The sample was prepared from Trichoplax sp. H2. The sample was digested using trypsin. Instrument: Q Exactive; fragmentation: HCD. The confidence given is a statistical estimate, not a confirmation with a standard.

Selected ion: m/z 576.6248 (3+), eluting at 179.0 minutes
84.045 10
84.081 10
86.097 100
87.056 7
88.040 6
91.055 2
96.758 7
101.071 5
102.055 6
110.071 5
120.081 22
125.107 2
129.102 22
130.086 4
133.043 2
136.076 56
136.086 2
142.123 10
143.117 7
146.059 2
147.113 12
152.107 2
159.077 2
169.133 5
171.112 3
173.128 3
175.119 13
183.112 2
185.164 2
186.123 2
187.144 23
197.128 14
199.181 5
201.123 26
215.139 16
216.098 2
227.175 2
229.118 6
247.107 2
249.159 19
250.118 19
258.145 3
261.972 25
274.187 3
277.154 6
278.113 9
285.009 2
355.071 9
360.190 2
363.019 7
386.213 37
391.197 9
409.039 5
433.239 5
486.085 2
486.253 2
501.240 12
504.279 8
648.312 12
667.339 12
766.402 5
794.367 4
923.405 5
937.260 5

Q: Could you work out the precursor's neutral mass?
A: 1726.853 Da, i.e. (m/z − 1.00728) × 3.

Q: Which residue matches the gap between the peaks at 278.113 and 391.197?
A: Gap 113.084: leucine or isoleucine (L/I), residue mass 113.084.

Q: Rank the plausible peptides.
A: {"NYILDQTNVYASAQK": "almost certain"}

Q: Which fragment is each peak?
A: 84.045 imm Q-NH3, 84.081 imm K-NH3, 86.097 imm L/I, 87.056 a1, 88.040 imm D, 101.071 imm Q, 129.102 y1-H2O, 130.086 y1-NH3, 136.076 imm Y, 147.113 y1, 250.118 a2, 258.145 y2-NH3, 278.113 b2, 391.197 b3, 433.239 y4, 504.279 b4, 667.339 y6, 766.402 y7

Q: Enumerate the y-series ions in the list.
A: y1, y4, y6 and y7.

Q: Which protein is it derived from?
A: B30.2/SPRY domain-containing protein (TRIADDRAFT_61890, B3SC93, Trichoplax adhaerens), residues 575 to 589.

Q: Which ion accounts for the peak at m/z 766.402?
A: m/z 766.402 represents y7, namely the last 7 residues (VYASAQK), charge 1+.